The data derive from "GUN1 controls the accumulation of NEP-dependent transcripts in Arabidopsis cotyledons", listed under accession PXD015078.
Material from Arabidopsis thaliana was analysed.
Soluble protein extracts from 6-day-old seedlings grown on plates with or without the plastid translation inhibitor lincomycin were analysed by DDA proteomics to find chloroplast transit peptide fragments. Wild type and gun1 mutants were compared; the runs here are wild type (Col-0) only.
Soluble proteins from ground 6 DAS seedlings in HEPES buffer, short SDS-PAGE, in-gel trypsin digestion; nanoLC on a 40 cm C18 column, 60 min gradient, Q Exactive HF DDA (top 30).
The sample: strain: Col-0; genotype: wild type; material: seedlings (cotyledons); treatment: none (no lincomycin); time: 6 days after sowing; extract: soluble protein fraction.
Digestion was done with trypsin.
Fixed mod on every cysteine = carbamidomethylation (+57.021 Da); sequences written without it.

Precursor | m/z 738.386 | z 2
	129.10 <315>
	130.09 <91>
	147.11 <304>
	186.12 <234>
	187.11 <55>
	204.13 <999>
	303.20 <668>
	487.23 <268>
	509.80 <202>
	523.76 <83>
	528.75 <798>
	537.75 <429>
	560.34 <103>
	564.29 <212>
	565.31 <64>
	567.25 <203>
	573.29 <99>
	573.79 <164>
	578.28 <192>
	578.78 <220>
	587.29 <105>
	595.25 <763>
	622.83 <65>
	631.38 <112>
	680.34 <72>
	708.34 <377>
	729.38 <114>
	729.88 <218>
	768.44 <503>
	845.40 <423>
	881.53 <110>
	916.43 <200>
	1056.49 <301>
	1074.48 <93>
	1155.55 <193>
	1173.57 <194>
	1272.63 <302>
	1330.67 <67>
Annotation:
m/z 147.11: y(1) +K
m/z 204.13: y(2) +G
m/z 303.20: y(3) +V
m/z 560.34: y(6) +GTV
m/z 631.38: y(7) +A
m/z 768.44: y(8) +H
m/z 881.53: y(9) +I
m/z 509.80: y(10) 2+ +H
m/z 595.25: b(6)
m/z 708.34: b(7) +I
m/z 845.40: b(8) +H
m/z 916.43: b(9) +A
m/z 487.23: b(10) 2+ +G
m/z 537.75: b(11) 2+ +T
m/z 1173.57: b(12) +V
m/z 587.29: b(12) 2+
m/z 1272.63: b(13) +V
m/z 129.10: y(1)-H2O
m/z 130.09: y(1)-NH3
m/z 186.12: y(2)-H2O
m/z 187.11: y(2)-NH3
m/z 1056.49: b(11)-H2O
m/z 528.75: b(11)-H2O 2+
m/z 1155.55: b(12)-H2O
m/z 578.28: b(12)-H2O 2+
m/z 567.25: a(6)
m/z 680.34: a(7)
m/z 729.38: precursor-H2O 2+
m/z 729.88: precursor-NH3 2+
m/z 578.78: b(12)-H2O 2+ 13C
Sequence: (+27.99)-LSGGDHIHAGTVVGK (highly likely)
Molecular formula: C63H102N20O21
Theoretical neutral mass: 1474.7528 Da
Bond coverage: 10 of 14
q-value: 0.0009
Protein: Ribulose bisphosphate carboxylase large chain (rbcL, O03042)
Position in protein: 320-334